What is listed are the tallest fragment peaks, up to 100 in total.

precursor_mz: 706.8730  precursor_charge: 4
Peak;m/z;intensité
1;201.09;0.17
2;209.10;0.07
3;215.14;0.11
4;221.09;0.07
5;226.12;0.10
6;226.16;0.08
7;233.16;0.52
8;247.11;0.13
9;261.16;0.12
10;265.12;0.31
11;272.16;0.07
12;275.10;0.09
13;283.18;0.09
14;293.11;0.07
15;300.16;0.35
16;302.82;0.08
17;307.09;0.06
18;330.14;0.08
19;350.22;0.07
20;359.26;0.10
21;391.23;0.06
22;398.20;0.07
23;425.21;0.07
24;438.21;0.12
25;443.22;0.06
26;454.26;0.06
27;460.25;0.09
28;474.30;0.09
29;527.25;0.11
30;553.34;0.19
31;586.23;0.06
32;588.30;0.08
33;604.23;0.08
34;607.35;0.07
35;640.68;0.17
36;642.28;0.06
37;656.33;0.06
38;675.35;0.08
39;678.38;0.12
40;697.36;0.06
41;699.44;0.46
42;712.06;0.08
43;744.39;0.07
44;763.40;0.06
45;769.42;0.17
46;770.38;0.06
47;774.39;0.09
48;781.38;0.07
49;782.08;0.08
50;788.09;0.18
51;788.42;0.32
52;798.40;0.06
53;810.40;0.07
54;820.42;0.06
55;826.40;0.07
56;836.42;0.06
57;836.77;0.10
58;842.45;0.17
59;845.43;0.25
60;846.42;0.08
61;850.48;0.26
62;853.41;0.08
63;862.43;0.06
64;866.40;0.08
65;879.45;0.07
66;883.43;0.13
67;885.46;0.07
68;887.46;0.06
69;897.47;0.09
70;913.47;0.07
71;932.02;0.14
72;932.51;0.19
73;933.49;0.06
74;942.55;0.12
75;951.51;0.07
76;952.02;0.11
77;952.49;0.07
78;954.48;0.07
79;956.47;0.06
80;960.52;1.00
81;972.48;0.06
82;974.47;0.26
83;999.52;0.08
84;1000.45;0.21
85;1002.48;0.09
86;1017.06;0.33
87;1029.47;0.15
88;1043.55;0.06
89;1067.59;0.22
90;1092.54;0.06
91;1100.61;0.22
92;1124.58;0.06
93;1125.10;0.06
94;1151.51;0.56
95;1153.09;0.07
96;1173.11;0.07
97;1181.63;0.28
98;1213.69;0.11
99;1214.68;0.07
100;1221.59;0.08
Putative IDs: {"VAEYGGNTLGYGSRSVLGTGWPKDLVK": 0.99}
Mods: none; Chemical formula: C127H198N34O39; Explained intensity: 44%; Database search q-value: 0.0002; Organism: Mus musculus; Residues the ladder does not order: V1-A2, G5-N7, G12-V16, G18-T19, G20-W21, P22-K23, L25-K27
Fragment annotation: 272.16 is a3, 300.16 is b3, 330.14 is GGNT internal, 350.22 is y6^2, 359.26 is y3, 474.30 is y4, 553.34 is PKDLV internal, 607.35 is y11^2, 640.68 is y18^3, 678.38 is y19^3, 699.44 is y6, 712.06 is y20^3, 788.09 is y23^3, 788.42 is y23^3 13C, 842.45 is y24^3, 850.48 is y16^2, 885.46 is y25^3, 932.02 is y17^2, 932.51 is y17^2 13C, 942.55 is y8, 951.51 is y18-H2O^2, 952.02 is y18-NH3^2, 960.52 is y18^2, 1017.06 is y19^2, 1067.59 is y20^2, 1100.61 is y10, 1173.11 is y23-NH3^2, 1181.63 is y23^2, 1213.69 is y11

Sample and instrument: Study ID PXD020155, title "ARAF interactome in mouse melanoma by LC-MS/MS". Sample from Mus musculus. Conditions of this sample: strain: NRAS-mutated mouse melanoma cells; material: cultured melanoma cells; medium: HAM F-12 with 10% fetal bovine serum; extract: anti-ARAF immunoprecipitation, on-bead tryptic digest. Cleaved with trypsin. Data were collected with HCD fragmentation on Q Exactive HF-X.